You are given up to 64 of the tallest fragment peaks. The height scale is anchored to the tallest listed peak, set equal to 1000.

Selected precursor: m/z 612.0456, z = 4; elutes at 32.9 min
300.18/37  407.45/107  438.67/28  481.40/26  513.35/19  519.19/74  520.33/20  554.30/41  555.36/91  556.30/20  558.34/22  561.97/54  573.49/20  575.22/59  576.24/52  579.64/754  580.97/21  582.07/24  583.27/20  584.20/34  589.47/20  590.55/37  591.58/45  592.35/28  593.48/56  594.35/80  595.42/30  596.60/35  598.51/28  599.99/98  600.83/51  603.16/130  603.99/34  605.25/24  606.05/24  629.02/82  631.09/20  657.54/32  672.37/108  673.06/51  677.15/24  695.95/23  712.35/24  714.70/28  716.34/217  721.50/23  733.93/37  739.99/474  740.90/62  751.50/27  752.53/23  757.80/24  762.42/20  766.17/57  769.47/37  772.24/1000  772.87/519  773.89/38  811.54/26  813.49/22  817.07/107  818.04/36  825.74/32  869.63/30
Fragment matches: 554.30 -> y(4), 813.49 -> y(7) +TSA, 407.45 -> y(7) 2+, 629.02 -> y(16) 3+, 672.37 -> y(17) 3+ +M, 716.34 -> y(18) 3+ +M, 739.99 -> y(19) 3+ +A, 772.24 -> y(20) 3+ +P, 300.18 -> b(3) +MPA, 762.42 -> b(7), 817.07 -> b(14) 2+
Proposed sequence: MPAMMAEELKKEQDTSAHLER, 0.99
Mods: none | Formula: C101H169N29O35S3 | Calculated monoisotopic mass: 2444.1498 Da | Backbone bonds with an ion: 8 of 20 | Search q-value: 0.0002 | Order not fixed by the main ion series: A6-E7, E8-D14, T15-A17, H18-R21

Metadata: Sample conditions: run type: standard; material: synthetic tryptic peptide pool. Acquired on Orbitrap Fusion ETD with CID. Fragment masses are of low resolution, good to about 0.5 m/z. Source: synthetic peptides.